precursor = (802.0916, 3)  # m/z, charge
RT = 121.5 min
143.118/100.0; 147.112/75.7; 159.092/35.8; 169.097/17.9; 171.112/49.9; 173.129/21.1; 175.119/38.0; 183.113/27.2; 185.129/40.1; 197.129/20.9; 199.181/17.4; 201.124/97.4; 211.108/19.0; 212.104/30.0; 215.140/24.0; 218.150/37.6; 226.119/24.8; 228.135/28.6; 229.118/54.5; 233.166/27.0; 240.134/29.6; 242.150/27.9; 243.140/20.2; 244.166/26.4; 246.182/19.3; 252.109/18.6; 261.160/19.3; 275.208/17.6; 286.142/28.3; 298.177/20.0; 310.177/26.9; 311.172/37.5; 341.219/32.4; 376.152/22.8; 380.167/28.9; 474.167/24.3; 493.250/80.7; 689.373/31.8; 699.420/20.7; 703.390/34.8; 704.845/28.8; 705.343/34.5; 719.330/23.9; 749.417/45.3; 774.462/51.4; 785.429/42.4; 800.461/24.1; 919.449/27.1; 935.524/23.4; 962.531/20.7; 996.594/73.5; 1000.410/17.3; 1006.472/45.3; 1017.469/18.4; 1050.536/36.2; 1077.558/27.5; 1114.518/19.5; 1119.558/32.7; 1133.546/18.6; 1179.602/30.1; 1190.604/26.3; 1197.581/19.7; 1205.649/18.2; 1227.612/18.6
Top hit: IFNKPVPSLPNM[+15.9949]DSVFAEAIAK [very likely]
Calculated monoisotopic mass: 2403.2508 Da; Mass error: +0.9 ppm; Intensity explained: 28%; Species: Rattus norvegicus; Stretches of unproven order: I1-F2, N3-V6, P7-L9, P10-N11, S14-V15, F16-I20
Assigned peaks:
| m/z | ion |
|---|---|
| 147.112 | y1 |
| 201.124 | y2-NH3 |
| 218.150 | y2 |
| 233.166 | a2 |
| 261.160 | b2 |
| 298.177 | int PSL |
| 474.167 | int PNM[+15.9949]D |
| 699.420 | b6 |
| 704.845 | y13^2+ |
| 705.343 | y13^2+ M+1 |
| 749.417 | y7 |
| 935.524 | y9 |
| 996.594 | b9 |
| 1050.536 | y10 |
| 1197.581 | y11 |

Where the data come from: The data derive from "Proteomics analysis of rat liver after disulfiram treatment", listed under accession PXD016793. Organism: Rattus norvegicus. Experimental condition: strain: Sprague-Dawley; material: liver; treatment: none (standard diet alone); dose: 0 mg/kg body weight; medium: standard diet; time: 12 weeks. Cleaved with trypsin. Note that the data were acquired on Q Exactive with HCD fragmentation.